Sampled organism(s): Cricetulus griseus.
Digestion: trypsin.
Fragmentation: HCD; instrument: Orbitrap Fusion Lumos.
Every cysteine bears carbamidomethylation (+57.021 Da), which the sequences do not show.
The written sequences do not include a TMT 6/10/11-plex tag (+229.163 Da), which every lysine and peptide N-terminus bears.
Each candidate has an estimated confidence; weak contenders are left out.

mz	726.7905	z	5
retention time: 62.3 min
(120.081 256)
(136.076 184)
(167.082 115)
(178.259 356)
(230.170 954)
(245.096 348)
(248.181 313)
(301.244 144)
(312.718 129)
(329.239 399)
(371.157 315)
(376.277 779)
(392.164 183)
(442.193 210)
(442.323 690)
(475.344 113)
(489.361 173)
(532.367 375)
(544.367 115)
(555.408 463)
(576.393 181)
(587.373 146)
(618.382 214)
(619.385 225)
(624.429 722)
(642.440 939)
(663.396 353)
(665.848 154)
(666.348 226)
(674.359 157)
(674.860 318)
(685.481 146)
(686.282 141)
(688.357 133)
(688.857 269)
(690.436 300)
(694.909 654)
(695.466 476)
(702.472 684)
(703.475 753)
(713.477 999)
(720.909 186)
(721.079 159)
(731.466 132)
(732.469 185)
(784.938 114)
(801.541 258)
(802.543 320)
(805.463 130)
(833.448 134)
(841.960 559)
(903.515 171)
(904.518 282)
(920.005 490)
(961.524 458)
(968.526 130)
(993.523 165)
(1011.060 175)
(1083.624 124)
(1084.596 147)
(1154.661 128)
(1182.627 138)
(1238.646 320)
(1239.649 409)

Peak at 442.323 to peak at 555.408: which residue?
Peak-to-peak difference 113.085; matches leucine or isoleucine (L/I), residue mass 113.084.

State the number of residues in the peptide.
Length: 27 residues.

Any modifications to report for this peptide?
Yes, list oxidation on M12 and oxidation on M15.

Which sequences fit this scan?
- VIISAPSADAPM(ox)FVM(ox)GVNQDKYDNSLK (99%)

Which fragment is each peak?
y(1) +K (376.277), y(2) +L (489.361), y(3) +S (576.393), y(4) +N (690.436), y(5) +D (805.463), y(6) +Y (968.526), y(7)²⁺ +K (663.396), y(8)²⁺ +D (720.909), y(9)²⁺ +Q (784.938), y(10)²⁺ +N (841.960), y(12)²⁺ +GV (920.005), y(13)²⁺ +M(ox) (993.523), y(17)²⁺ (1238.646), b(1) +V (329.239), b(2) +I (442.323), b(3) +I (555.408), b(4) +S (642.440), b(5) +A (713.477), b(9) (1083.624), b(10) +A (1154.661), y(10)-NH3²⁺ (833.448), y(13)-CH4SO²⁺ (961.524), b(4)-H2O (624.429), b(5)-H2O (695.466), a(1) (301.244), a(5) (685.481), internal-PM(ox) (245.096), internal-PSAD (371.157), internal-PM(ox)F (392.164), internal-PSADA (442.193), immonium F (120.081), immonium Y (136.076), cleaved tag (230.170)

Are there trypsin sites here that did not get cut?
1, on the C-terminal side of K21.

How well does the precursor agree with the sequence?
Referenced to the computed m/z of 726.7891, the error is +2.0 ppm.

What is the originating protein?
Glyceraldehyde-3-phosphate dehydrogenase (GAPDH, P17244), residues 117 to 143 (other genes whose proteins hold it: 7).